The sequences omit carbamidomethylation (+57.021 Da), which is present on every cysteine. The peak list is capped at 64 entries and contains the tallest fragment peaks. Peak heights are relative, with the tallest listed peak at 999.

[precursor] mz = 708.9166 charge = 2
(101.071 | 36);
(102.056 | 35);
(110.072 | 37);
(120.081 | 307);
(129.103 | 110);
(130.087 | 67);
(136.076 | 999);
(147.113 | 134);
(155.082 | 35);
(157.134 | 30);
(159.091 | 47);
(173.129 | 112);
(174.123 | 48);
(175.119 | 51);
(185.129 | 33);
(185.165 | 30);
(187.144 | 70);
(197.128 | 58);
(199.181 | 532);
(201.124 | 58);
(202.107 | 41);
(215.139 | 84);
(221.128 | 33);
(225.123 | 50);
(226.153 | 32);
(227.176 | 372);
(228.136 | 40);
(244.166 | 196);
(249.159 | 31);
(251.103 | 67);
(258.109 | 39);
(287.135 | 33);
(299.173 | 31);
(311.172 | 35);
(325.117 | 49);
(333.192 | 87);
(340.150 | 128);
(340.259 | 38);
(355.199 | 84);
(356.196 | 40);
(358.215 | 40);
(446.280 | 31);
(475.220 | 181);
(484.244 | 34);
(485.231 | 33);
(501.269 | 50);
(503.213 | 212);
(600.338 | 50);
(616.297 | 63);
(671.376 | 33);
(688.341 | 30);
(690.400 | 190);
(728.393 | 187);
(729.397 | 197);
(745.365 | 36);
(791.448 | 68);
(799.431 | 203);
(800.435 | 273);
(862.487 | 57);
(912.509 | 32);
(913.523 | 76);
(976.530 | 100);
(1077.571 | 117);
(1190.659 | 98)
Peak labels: 147.113: y1 | 333.192: y2 | 446.280: y3 | 690.400: y5 | 791.448: y6 | 862.487: y7 | 976.530: y8 | 1077.571: y9 | 1190.659: y10 | 227.176: b2 | 340.259: b3 | 129.103: y1-H2O | 130.087: y1-NH3 | 199.181: a2 | 287.135: int(TNA) | 358.215: int(PFL) | 120.081: immonium F | 159.091: immonium W
ID: LILTNATPFLWK, probability 0.99
Calculated mass: 1415.8177 Da
Cleavages seen: 9 of 11
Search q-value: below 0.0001
Taxon: Ectocarpus siliculosus
Residues the ladder does not order: P8-F9

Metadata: Sample species: Ectocarpus siliculosus. Conditions of this sample: strain: Ec32; material: histones from isolated nuclei; extract: acid-extracted histones, SDS-PAGE gel band, protease digest. The digesting enzyme was trypsin. MS/MS on Q Exactive HF-X, fragmentation by HCD.